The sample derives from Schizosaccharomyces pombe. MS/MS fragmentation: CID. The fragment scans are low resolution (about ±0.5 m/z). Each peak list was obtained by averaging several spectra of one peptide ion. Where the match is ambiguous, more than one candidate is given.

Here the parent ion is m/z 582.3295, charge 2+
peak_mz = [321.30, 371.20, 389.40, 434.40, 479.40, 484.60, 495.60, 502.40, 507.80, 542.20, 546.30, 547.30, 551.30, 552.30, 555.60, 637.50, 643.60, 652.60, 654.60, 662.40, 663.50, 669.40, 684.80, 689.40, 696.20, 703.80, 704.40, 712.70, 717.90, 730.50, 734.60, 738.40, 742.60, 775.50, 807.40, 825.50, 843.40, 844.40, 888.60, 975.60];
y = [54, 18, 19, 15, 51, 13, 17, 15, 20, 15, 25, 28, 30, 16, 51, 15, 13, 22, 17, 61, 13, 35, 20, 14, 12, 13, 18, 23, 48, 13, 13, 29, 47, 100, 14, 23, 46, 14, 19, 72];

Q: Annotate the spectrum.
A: 775.50: y7, 975.60: y9, 662.40: y6, 321.30: y3, 843.40: b8, 547.30: y5, 825.50: b8-H2O, 888.60: y8, 389.40: b4, 371.20: b4-H2O, 502.40: b5, 434.40: y4, 844.40: b8 iso1, 730.50: b7, 663.50: y6 iso1

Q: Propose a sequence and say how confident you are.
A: STSIIDLLSSK
Posterior probability: 0.99